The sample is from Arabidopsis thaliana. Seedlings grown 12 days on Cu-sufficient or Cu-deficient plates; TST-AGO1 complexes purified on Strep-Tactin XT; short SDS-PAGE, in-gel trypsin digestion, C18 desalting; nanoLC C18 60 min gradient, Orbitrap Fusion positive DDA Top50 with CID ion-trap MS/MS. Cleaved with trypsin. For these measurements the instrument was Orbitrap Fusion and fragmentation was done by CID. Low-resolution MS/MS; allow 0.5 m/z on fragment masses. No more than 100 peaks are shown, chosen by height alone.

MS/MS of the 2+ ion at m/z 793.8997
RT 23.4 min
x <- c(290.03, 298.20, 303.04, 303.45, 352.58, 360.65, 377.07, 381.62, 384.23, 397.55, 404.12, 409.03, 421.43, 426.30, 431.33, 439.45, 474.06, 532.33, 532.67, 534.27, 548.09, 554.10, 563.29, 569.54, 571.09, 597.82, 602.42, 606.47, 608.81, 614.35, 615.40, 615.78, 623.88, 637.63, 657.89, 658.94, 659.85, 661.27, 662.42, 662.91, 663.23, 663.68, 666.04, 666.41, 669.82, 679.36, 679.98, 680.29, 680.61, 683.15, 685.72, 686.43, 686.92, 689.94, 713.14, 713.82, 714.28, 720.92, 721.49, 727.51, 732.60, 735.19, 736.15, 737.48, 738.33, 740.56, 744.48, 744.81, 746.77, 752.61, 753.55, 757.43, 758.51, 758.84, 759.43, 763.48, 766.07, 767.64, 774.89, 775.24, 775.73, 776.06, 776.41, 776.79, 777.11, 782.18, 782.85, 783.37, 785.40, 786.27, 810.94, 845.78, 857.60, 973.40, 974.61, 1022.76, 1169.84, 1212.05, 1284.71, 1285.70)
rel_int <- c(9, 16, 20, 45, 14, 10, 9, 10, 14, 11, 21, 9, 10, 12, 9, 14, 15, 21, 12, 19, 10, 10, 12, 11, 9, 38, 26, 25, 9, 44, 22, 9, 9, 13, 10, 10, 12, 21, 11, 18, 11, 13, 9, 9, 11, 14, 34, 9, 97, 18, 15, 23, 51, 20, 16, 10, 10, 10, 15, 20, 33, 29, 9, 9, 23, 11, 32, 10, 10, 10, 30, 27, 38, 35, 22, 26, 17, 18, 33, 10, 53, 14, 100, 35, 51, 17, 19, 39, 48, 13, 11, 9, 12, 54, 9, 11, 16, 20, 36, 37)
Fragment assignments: 303.45 y(2)+ +KR, 614.35 y(5)+ +PVD, 377.07 b(3)+ +SEC[+57.0215], 602.42 b(5)+ +PK, 973.40 b(8)+ +ELE, 1169.84 b(10)+ +PV, 1284.71 b(11)+ +D, 615.40 y(5)+ isotope, 1285.70 b(11)+ isotope
Putative IDs:
1. SEC[+57.0215]PKELEPVDKR (confidence 0.90)
Modifications: carbamidomethylation on C3
Formula: C66H111N19O24S
Mass error: +4.9 ppm
Backbone bonds with an ion: 5 of 12